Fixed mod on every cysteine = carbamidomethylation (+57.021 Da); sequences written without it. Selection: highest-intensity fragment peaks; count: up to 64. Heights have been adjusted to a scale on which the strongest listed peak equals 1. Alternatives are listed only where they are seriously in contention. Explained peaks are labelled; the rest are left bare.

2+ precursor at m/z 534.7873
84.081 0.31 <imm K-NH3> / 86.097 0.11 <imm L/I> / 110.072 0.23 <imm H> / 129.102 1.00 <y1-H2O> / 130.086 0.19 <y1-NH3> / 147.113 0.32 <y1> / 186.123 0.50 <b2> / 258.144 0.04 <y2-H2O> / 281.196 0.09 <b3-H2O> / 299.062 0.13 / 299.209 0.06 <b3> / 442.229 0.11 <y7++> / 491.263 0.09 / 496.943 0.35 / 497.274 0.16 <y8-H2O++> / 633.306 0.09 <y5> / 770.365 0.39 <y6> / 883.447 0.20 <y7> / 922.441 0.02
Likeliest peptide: GKIHEEVEK (prob. 0.99)
Modifications: none
Calculated monoisotopic mass: 1067.5611 Da
Mass error: -1.0 ppm
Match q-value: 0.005
Protein: GTPase Der (der, Q88PJ3)
Residues: 254-262
Species: Pseudomonas putida
Residues the ladder does not order: G1-K2, E5-E8

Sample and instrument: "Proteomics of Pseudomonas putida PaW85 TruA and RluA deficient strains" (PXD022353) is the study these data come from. The sample derives from Pseudomonas putida KT2440. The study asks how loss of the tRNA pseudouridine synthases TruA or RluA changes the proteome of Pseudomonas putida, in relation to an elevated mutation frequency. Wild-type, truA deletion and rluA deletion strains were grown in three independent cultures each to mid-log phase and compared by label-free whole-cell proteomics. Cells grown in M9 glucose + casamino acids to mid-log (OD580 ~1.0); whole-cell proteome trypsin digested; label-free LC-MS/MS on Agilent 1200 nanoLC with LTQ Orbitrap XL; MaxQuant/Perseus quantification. Conditions of this sample: strain: PaW85 (KT2440 isogenic); material: whole cells; genotype: wild type; medium: M9 glucose + casamino acids; time: mid-log phase. Proteins were cut into peptides with trypsin. MS instrument: LTQ Orbitrap XL.